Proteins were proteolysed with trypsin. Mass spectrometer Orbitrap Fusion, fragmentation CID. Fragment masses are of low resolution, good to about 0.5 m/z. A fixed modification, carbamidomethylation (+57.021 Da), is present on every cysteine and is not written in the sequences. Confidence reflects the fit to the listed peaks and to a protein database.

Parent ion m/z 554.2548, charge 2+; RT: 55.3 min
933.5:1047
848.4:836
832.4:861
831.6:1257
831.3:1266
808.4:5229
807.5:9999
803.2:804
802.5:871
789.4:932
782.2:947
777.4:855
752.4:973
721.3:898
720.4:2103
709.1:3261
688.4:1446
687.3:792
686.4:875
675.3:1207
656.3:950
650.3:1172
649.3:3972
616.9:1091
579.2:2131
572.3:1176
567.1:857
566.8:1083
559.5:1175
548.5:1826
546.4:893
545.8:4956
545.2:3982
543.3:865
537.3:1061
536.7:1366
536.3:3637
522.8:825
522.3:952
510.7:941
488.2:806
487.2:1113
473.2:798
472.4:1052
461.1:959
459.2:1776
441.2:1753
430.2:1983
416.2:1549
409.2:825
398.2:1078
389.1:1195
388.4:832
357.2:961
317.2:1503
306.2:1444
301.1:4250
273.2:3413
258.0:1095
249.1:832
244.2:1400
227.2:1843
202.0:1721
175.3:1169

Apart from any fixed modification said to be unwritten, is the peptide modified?
No, none to report.

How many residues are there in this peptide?
It has 11 residues.

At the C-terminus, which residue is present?
Arginine [R].

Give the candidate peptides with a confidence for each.
#1 SGGVSALDDMR 99%

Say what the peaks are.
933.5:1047 b10
848.4:836 unassigned
832.4:861 unassigned
831.6:1257 unassigned
831.3:1266 unassigned
808.4:5229 y7 isotope
807.5:9999 y7
803.2:804 unassigned
802.5:871 b9
789.4:932 y7-H2O
782.2:947 unassigned
777.4:855 unassigned
752.4:973 unassigned
721.3:898 y6 isotope
720.4:2103 y6
709.1:3261 unassigned
688.4:1446 unassigned
687.3:792 unassigned
686.4:875 unassigned
675.3:1207 unassigned
656.3:950 unassigned
650.3:1172 y5 isotope
649.3:3972 y5
616.9:1091 unassigned
579.2:2131 unassigned
572.3:1176 b7
567.1:857 unassigned
566.8:1083 unassigned
559.5:1175 unassigned
548.5:1826 unassigned
546.4:893 unassigned
545.8:4956 unassigned
545.2:3982 prec-H2O++
543.3:865 unassigned
537.3:1061 unassigned
536.7:1366 unassigned
536.3:3637 y4
522.8:825 unassigned
522.3:952 unassigned
510.7:941 y10++
488.2:806 unassigned
487.2:1113 unassigned
473.2:798 unassigned
472.4:1052 unassigned
461.1:959 unassigned
459.2:1776 b6
441.2:1753 b6-H2O
430.2:1983 unassigned
416.2:1549 unassigned
409.2:825 unassigned
398.2:1078 unassigned
389.1:1195 unassigned
388.4:832 unassigned
357.2:961 unassigned
317.2:1503 unassigned
306.2:1444 y2
301.1:4250 b4
273.2:3413 a4
258.0:1095 unassigned
249.1:832 unassigned
244.2:1400 unassigned
227.2:1843 unassigned
202.0:1721 b3
175.3:1169 y1

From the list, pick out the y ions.
y1, y2, y4, y5, y6, y7 and y10.

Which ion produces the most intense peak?
The peak at m/z 807.5 is the ion y7, which here means the last 7 residues (SALDDMR), charge 1+.